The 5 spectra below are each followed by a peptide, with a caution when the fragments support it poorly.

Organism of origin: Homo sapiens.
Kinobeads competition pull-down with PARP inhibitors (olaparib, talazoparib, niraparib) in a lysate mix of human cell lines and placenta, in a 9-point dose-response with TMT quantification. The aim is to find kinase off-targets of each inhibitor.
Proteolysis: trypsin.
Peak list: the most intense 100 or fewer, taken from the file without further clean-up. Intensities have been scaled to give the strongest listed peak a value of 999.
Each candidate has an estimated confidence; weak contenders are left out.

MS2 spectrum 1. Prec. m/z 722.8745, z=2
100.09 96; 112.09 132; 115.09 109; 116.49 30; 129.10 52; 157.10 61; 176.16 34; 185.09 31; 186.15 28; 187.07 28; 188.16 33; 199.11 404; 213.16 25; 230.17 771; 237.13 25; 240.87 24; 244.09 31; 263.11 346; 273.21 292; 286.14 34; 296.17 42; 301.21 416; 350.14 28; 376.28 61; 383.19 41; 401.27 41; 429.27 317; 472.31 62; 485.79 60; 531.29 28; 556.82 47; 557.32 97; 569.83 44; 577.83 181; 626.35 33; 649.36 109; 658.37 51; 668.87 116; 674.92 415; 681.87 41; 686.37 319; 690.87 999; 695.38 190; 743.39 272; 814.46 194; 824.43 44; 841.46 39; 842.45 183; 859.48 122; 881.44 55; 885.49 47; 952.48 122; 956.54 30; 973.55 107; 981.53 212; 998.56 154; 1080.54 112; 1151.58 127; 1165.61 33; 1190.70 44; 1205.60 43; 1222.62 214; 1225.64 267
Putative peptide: (tmt)-AQAGEGVRPSP(ox)M
Estimated confidence: moderate
Not ruled out: (tmt)-AQAGEGVRPSPM(ox) [very weak]
From protein: Pyridoxal kinase (PDXK, O00764)
Peaks accounted for, taking the likeliest candidate:
| m/z | ion |
|---|---|
| 112.09 | imm R-NH3 |
| 230.17 | tag ion |
| 244.09 | internal-GEG |
| 263.11 | y2 |
| 273.21 | a1 |
| 286.14 | internal-EGV |
| 301.21 | b1 |
| 350.14 | y3 |
| 401.27 | a2 |
| 429.27 | b2 |
| 472.31 | a3 |
| 557.32 | b4 |
| 658.37 | a5 |
| 686.37 | b5 |
| 743.39 | b6 |
| 814.46 | a7 |
| 842.45 | b7 |
| 981.53 | b8-NH3 |
| 998.56 | b8 |
| 1165.61 | b10-NH3 |

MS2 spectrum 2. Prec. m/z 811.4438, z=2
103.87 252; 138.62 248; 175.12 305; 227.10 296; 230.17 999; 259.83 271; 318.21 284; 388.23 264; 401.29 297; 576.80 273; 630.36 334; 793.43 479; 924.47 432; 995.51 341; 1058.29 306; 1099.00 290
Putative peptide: (tmt)-GTIEYMAPEIIR
Estimated confidence: very strong
Modifications: a TMT 6/10/11-plex tag on the N-terminus
Calculated mass: 1620.8748 Da
Explained intensity: 61%
Backbone bonds with an ion: 6 of 11
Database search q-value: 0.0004
From protein: Ribosomal protein S6 kinase alpha-4 (RPS6KA4, O75676)
Peaks accounted for:
| m/z | ion |
|---|---|
| 175.12 | y1 |
| 227.10 | internal-PE |
| 230.17 | tag ion |
| 388.23 | b2 |
| 630.36 | b4 |
| 793.43 | b5 |
| 924.47 | b6 |
| 995.51 | b7 |

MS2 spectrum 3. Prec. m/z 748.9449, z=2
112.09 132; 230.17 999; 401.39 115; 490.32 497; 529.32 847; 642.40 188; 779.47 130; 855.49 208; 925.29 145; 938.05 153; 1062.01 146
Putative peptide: (tmt)-LADLHLDNK(tmt)
Estimated confidence: very strong
Modifications: a TMT 6/10/11-plex tag on the N-terminus and a TMT 6/10/11-plex tag on K9
Calculated mass: 1495.8764 Da
Explained intensity: 81%
Backbone bonds with an ion: 4 of 8
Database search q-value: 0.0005
From protein: Ketosamine-3-kinase (FN3KRP, Q9HA64)
Peaks accounted for:
| m/z | ion |
|---|---|
| 230.17 | tag ion |
| 490.32 | y2 |
| 529.32 | b3 |
| 642.40 | b4 |
| 779.47 | b5 |
| 855.49 | y5 |

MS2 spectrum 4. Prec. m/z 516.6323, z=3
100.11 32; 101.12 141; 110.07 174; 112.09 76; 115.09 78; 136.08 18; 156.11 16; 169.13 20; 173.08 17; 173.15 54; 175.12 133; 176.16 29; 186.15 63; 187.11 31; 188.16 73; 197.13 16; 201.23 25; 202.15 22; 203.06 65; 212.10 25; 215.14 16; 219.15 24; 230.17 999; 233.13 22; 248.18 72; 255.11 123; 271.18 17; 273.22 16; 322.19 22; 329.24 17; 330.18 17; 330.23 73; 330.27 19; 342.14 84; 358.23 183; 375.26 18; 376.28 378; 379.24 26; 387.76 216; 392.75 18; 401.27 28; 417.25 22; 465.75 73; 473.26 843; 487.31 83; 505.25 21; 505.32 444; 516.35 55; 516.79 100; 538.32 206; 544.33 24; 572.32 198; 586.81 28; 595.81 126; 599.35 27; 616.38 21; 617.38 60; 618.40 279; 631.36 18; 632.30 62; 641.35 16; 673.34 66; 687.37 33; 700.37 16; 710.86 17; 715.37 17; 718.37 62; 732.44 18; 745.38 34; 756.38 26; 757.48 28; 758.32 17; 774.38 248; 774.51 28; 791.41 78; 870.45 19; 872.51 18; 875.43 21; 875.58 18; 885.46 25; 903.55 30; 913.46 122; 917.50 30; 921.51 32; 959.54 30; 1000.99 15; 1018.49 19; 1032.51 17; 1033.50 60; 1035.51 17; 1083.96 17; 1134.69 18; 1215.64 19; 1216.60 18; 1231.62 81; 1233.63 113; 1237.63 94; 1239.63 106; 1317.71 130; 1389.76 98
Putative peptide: (tmt)-QDVSDRIEK(tmt)
Estimated confidence: very strong
Modifications: a TMT 6/10/11-plex tag on the N-terminus and a TMT 6/10/11-plex tag on K9
Calculated mass: 1546.8721 Da
Explained intensity: 58%
Backbone bonds with an ion: 7 of 8
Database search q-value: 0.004
From protein: Serine/threonine-protein kinase/endoribonuclease IRE1 (ERN1, O75460)
Peaks accounted for:
| m/z | ion |
|---|---|
| 112.09 | imm R-NH3 |
| 187.11 | internal-VS |
| 203.06 | internal-SD |
| 230.17 | tag ion |
| 330.23 | a1 |
| 358.23 | b1 |
| 376.28 | y1 |
| 379.24 | y4-NH3^2+ |
| 387.76 | y4^2+ |
| 465.75 | b6^2+ |
| 473.26 | b2 |
| 487.31 | y2-H2O |
| 505.32 | y2 |
| 538.32 | y7^2+ |
| 544.33 | a3 |
| 572.32 | b3 |
| 586.81 | b8^2+ |
| 618.40 | y3 |
| 641.35 | b4-H2O |
| 757.48 | y4-NH3 |
| 774.38 | b5 |
| 913.46 | b6-NH3 |
| 959.54 | y6-NH3 |

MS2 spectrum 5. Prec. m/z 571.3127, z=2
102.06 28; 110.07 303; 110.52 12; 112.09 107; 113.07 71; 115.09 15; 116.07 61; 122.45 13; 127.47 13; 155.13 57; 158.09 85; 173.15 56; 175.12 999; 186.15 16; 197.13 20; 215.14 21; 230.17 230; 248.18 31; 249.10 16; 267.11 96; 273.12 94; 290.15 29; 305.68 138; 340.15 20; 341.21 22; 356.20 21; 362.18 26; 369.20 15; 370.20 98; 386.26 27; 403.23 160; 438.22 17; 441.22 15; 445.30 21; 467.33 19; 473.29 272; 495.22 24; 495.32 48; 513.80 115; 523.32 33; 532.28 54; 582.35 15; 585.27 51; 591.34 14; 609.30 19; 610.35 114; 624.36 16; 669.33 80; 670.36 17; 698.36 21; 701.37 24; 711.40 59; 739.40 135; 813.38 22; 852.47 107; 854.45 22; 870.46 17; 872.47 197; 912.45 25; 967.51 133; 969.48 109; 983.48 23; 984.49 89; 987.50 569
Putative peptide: DK(tmt)HEIDR
Estimated confidence: very strong
Modifications: a TMT 6/10/11-plex tag on K2
Calculated mass: 1140.6090 Da
Explained intensity: 64%
Backbone bonds with an ion: 6 of 6
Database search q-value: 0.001
Peaks accounted for:
| m/z | ion |
|---|---|
| 102.06 | imm E |
| 110.07 | imm H |
| 112.09 | imm R-NH3 |
| 158.09 | y1-NH3 |
| 175.12 | y1 |
| 230.17 | tag ion |
| 249.10 | internal-HE-H2O |
| 267.11 | internal-HE |
| 273.12 | y2-NH3 |
| 290.15 | y2 |
| 370.20 | b4^2+ |
| 403.23 | y3 |
| 445.30 | a2 |
| 467.33 | internal-K(tmt)H-CO |
| 473.29 | b2 |
| 495.22 | internal-HEID |
| 495.32 | internal-K(tmt)H |
| 513.80 | y6^2+ |
| 532.28 | y4 |
| 582.35 | a3 |
| 610.35 | b3 |
| 669.33 | y5 |
| 711.40 | a4 |
| 739.40 | b4 |
| 852.47 | b5 |
| 967.51 | b6 |